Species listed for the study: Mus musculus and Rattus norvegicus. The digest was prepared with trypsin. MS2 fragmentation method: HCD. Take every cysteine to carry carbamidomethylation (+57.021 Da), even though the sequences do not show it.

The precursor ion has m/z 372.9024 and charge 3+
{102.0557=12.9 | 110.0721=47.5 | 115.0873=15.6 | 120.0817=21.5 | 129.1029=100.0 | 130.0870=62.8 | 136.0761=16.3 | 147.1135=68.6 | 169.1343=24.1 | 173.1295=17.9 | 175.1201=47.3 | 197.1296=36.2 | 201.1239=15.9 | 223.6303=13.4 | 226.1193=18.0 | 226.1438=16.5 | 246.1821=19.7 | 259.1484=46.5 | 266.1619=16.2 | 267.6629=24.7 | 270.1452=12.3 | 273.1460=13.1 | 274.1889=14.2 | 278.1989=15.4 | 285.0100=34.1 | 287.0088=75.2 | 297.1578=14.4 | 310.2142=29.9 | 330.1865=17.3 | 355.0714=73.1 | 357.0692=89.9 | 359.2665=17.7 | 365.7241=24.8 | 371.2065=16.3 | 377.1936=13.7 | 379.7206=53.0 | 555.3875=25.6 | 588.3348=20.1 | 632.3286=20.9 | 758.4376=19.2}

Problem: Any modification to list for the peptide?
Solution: No reportable modification.

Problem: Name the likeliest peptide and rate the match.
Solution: HKPQAPVIVK
Certainty: 99%

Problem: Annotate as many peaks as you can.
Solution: [(110.07, "Imm-H"), (129.10, "y1-H2O"), (130.09, "y1-NH3"), (147.11, "y1"), (246.18, "y2"), (266.16, "b2"), (273.15, "b5-NH3(2+)"), (278.20, "y5(2+)"), (297.16, "internal PQA"), (310.21, "internal PVI"), (330.19, "b6(2+)"), (359.27, "y3"), (371.21, "b7-NH3(2+)"), (379.72, "b7(2+)"), (555.39, "y5"), (758.44, "b7")]